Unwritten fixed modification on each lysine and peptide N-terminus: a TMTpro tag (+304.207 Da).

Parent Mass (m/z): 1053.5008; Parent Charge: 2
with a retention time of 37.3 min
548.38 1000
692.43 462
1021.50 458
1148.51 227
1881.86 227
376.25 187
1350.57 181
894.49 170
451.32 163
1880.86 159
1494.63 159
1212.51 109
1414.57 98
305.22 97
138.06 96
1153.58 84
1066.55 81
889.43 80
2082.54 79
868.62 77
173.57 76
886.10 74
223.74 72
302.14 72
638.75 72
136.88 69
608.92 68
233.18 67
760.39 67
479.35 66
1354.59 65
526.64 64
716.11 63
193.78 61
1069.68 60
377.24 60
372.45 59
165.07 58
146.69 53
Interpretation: AM[Oxidation]GDEESGDSDGSPK
Posterior probability: 0.99
PTMs: oxidation on M2; Elemental formula: C72[13C]14H138N18[15N]4O36S; Calculated mass: 2104.9716 Da; Mass error: +7.3 ppm; Bond coverage: 7 of 14; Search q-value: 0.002; Protein's organism: Mus musculus; Observed mass: 2104.987 Da; Order not shown by the fragments: M2-E6, G8-D9, S10-D11, G12-S13
Ions assigned:
305.22  whole tag
376.25  b1
451.32  y1
548.38  y2
692.43  y4
760.39  b5-CH4SO
889.43  b6-CH4SO
894.49  y6
1021.50  prec-CH4SO 2+
1066.55  y8
1148.51  b9-CH4SO
1153.58  y9
1212.51  b9
1350.57  b11-CH4SO
1414.57  b11
1494.63  b13-CH4SO

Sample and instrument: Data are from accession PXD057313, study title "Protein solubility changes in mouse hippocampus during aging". The sample was obtained from Mus musculus. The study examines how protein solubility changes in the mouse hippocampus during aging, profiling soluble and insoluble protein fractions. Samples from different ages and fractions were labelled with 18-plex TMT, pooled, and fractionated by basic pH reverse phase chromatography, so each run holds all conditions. Conditions of this sample: run type: fraction series; material: hippocampus; fraction: 14. The digesting enzyme was trypsin. Measured on Orbitrap Exploris 480 (HCD).